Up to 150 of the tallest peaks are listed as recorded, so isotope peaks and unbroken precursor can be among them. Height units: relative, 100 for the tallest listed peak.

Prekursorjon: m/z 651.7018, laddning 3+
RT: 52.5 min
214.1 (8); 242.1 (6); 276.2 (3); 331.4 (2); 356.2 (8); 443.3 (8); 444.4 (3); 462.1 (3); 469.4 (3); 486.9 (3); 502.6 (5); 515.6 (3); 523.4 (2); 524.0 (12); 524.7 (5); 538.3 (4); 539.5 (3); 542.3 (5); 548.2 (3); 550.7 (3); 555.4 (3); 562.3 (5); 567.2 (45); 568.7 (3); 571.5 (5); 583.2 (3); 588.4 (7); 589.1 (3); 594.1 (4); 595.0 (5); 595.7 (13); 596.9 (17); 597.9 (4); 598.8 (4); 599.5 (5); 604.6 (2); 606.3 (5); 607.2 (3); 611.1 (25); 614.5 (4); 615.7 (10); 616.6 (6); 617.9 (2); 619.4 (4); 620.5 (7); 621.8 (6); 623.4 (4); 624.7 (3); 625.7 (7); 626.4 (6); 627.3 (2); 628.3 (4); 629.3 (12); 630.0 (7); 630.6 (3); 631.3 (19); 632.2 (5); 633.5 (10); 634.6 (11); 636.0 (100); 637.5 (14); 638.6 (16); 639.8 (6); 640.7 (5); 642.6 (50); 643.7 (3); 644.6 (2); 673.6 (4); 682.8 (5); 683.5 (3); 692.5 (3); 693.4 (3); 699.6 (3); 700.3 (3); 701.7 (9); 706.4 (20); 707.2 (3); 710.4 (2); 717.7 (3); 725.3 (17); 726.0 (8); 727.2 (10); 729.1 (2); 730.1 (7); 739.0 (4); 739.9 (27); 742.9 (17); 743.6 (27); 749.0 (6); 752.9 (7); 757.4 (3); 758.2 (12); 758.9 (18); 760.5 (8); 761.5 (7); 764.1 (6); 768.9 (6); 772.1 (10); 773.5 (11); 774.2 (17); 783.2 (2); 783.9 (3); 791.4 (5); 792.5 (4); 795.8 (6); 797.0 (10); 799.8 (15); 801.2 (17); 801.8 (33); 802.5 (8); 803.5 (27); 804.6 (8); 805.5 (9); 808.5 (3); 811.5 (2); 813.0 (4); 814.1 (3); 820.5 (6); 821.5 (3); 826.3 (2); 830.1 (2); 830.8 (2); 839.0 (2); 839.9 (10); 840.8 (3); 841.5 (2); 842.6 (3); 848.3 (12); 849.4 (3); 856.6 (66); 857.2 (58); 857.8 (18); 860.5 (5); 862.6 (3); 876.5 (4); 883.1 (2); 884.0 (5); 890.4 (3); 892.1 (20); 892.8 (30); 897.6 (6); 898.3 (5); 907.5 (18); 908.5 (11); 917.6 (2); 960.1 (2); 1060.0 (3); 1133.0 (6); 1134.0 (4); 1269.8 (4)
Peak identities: [(856.6, "y14++"), (567.2, "y9++"), (803.5, "b7-H2O+"), (892.1, "y15++"), (631.3, "y5+"), (907.5, "y7+"), (774.2, "b13-H2O++"), (742.9, "y12++"), (799.8, "y13++"), (524.0, "b9++"), (908.5, "y7+ 13C"), (839.9, "b14++"), (214.1, "a2+"), (356.2, "b3+"), (804.6, "b7-H2O+ 13C"), (760.5, "y6+"), (242.1, "b2+"), (632.2, "y5+ 13C"), (469.4, "b4+"), (276.2, "y2+")]
Best hit: (cam)-LANLSKHPKFEEILTR 0.80; alternatively something else 0.20

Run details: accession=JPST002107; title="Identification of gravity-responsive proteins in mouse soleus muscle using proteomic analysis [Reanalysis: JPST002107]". Species sampled: Mus musculus. The protein sample was treated with trypsin for digestion. Acquisition: CID on LTQ Orbitrap Elite. Low-resolution MS/MS; allow 0.5 m/z on fragment masses.